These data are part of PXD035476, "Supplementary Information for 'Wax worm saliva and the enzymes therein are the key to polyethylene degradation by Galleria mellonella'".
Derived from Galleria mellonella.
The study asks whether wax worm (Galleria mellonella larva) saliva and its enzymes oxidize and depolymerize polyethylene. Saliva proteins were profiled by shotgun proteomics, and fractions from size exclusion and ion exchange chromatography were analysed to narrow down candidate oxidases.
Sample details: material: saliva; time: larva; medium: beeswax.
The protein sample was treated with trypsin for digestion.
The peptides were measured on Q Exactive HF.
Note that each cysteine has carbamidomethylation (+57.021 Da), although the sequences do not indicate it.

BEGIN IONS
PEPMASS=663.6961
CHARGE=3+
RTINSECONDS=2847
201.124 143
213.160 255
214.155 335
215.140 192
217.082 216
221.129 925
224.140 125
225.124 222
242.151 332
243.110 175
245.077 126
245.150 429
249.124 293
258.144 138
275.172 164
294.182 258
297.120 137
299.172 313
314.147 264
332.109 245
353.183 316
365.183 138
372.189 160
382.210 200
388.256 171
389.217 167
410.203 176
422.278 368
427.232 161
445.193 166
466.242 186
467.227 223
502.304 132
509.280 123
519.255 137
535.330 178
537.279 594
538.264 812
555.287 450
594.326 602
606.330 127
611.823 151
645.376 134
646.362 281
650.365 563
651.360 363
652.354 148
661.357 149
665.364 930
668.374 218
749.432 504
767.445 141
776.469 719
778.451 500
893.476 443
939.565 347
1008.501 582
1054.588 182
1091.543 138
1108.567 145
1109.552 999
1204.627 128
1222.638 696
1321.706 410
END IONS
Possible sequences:
1. QLQNAIVLTN(deam)DLAGDKFK: 0.99
Backbone bonds with an ion: 12 of 17; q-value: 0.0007; Protein: Apolipophorin isoform X1 (LOC113521068, A0A6J1X726); Location: 1613-1630; Organism: Galleria mellonella; Residues whose order the peaks leave open: Q1-L2, Q3-A5, G14-D15, F17-K18
Assigned peaks: 294.182: y2 +FK | 422.278: y3 +K | 594.326: y5 +GD | 665.364: y6 +A | 778.451: y7 +L | 893.476: y8 +D | 1008.501: y9 +N(deam) | 1109.552: y10 +T | 1222.638: y11 +L | 611.823: y11++ | 1321.706: y12 +V | 661.357: y12++ | 242.151: b2 +QL | 555.287: b5 +QNA | 668.374: b6 +I | 767.445: b7 +V | 1091.543: y10-H2O | 1204.627: y11-H2O | 652.354: y12-H2O++ | 224.140: b2-H2O | 225.124: b2-NH3 | 353.183: b3-NH3 | 466.242: b4-H2O | 467.227: b4-NH3 | 537.279: b5-H2O | 538.264: b5-NH3 | 650.365: b6-H2O | 749.432: b7-H2O | 214.155: a2 | 213.160: internal IV | 215.140: internal LT | 217.082: internal TN(deam) | 243.110: internal QN | 299.172: internal NAI | 314.147: internal QNA | 332.109: internal TN(deam)D | 372.189: internal AGDK | 427.232: internal LQNA | 445.193: internal LTN(deam)D